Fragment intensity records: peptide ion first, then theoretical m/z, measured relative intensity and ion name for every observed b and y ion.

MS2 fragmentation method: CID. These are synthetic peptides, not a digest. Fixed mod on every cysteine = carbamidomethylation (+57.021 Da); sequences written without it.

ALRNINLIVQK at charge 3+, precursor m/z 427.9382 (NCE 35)
147.113 50 y1
185.128 40 b2
228.140 90 b4²⁺
244.166 90 y4²⁺
275.171 40 y2
284.682 50 b5²⁺
300.708 70 y5²⁺
341.230 340 b3
357.729 70 y6²⁺
374.240 999 y3
398.245 490 b7²⁺
414.271 50 y7²⁺
455.272 310 b4
487.324 699 y4
504.322 60 b9²⁺
549.343 190 y9²⁺
568.357 200 b5
600.408 350 y5
605.885 30 y10²⁺
682.399 160 b6
714.451 110 y6
795.484 140 b7
908.568 20 b8

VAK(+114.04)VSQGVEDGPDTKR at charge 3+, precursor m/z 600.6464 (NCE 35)
308.674 21 y5²⁺
337.185 385 y6²⁺
394.698 83 y7²⁺
404.262 104 y3
413.251 458 b3
459.220 52 y8²⁺
506.775 21 b9²⁺
508.754 31 y9²⁺
512.319 187 b4
519.289 42 y4
537.265 83 y10²⁺
564.288 21 b10²⁺
592.799 73 b11²⁺
616.341 104 y5
644.810 853 y12²⁺
673.363 198 y6
694.344 999 y13²⁺
698.839 10 b13²⁺
727.410 42 b6
749.363 10 b14²⁺
784.431 31 b7
788.390 94 y7
813.410 21 b15²⁺
815.413 645 y14²⁺
850.932 271 y15²⁺
883.500 31 b8
917.432 104 y8
1012.542 21 b9
1073.522 21 y10
1127.569 73 b10

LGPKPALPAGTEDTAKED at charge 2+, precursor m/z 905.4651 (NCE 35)
391.182 130 y3
396.261 60 b4
451.777 20 b10²⁺
462.219 50 y4
493.313 20 b5
563.267 170 y5
564.350 290 b6
624.335 20 b13²⁺
659.312 30 y13²⁺
674.859 70 b14²⁺
677.434 839 b7
678.294 280 y6
707.838 40 y14²⁺
710.378 70 b15²⁺
771.886 30 y15²⁺
774.487 220 b8
807.337 50 y7
820.412 380 y16²⁺
838.946 729 b17²⁺
845.524 140 b9
848.923 170 y17²⁺
965.406 100 y9
1003.594 70 b11
1036.443 30 y10
1132.636 170 b12
1133.496 999 y11
1246.580 130 y12
1247.663 410 b13
1317.617 90 y13
1348.711 120 b14
1414.670 939 y14
1419.748 360 b15
1542.765 10 y15
1547.843 30 b16